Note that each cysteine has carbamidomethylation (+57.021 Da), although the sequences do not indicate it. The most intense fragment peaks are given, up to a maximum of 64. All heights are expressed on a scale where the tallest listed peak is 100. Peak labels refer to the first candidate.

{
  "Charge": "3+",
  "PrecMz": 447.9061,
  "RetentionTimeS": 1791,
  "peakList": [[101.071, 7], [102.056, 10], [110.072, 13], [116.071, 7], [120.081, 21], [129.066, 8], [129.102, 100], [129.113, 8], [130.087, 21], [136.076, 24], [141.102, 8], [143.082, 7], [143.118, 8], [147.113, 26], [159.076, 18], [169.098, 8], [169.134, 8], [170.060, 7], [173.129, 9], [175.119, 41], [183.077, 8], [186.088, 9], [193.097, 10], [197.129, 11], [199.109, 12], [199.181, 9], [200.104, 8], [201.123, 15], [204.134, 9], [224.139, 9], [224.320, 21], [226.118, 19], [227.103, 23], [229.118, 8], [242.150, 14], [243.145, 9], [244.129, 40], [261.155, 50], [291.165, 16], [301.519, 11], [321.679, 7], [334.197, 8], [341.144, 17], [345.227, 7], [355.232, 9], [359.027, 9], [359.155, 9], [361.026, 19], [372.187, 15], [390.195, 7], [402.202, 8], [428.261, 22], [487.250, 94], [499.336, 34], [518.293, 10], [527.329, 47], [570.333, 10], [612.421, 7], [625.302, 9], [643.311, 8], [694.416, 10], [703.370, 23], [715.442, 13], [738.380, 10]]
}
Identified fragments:
m/z 147.113: y1 +K
m/z 261.155: y2 +N
m/z 390.195: y3 +E
m/z 487.250: y4 +P
m/z 244.129: y4^2
m/z 242.150: b2 +QL
m/z 355.232: b3 +I
m/z 129.102: y1-H2O
m/z 130.087: y1-NH3
m/z 243.145: y2-H2O
m/z 372.187: y3-H2O
m/z 224.139: b2-H2O
m/z 738.380: b8-H2O
m/z 101.071: a1
m/z 341.144: internal PEN
m/z 102.056: immonium E
What it could be: {"QLITEGGGVPENK": 0.99}
Matched intensity: 41% | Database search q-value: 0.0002 | Observed mass: 1340.696 Da | Order not fixed by the main ion series: Q1-L2, T4-V9

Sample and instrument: Sample species: Streptomyces peucetius subsp. caesius. Cleaved with trypsin. Measured on Q Exactive HF (HCD).